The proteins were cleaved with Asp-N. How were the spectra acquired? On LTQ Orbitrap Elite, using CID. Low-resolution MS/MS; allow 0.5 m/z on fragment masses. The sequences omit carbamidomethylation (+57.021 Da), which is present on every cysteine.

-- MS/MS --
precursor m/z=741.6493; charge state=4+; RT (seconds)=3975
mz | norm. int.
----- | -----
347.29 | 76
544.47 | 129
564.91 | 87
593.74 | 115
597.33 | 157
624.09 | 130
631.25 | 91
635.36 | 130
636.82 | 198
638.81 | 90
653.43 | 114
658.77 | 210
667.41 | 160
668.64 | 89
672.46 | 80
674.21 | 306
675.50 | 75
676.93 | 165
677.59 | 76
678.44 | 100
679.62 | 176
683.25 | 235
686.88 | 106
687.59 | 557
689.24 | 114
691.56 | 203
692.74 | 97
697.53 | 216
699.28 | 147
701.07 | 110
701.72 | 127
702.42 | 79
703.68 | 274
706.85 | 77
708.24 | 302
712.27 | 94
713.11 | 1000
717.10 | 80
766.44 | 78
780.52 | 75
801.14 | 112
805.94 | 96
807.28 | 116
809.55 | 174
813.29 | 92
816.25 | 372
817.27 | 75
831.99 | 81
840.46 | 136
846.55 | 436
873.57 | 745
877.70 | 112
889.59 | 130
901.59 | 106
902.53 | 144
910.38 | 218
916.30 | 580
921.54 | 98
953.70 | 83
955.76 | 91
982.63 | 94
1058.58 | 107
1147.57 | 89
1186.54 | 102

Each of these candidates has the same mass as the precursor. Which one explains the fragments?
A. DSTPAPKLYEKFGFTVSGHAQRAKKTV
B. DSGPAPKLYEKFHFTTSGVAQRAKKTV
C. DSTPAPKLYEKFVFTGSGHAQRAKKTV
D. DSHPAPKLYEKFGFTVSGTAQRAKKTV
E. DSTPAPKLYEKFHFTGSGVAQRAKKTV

DSGPAPKLYEKFHFTTSGVAQRAKKTV, option B. Matching the b and y ions to the spectrum gives 11 for A, 25 for B, 10 for C, 12 for D and 13 for E.

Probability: 99%
Ions assigned:
873.57 → b24+++
916.30 → b25+++
846.55 → y22+++
816.25 → y15++
674.21 → y13++
809.55 → b14++
667.41 → b12++
635.36 → b7-H2O+
889.59 → y16++
544.47 → y15+++
593.74 → b11++ or y16+++
653.43 → b7+
1058.58 → b10+
901.59 → y8+
1186.54 → b11+
982.63 → b18++ or y9-H2O+
712.27 → b20+++
953.70 → y17++
702.42 → y6+
766.44 → b8+
347.29 → y3+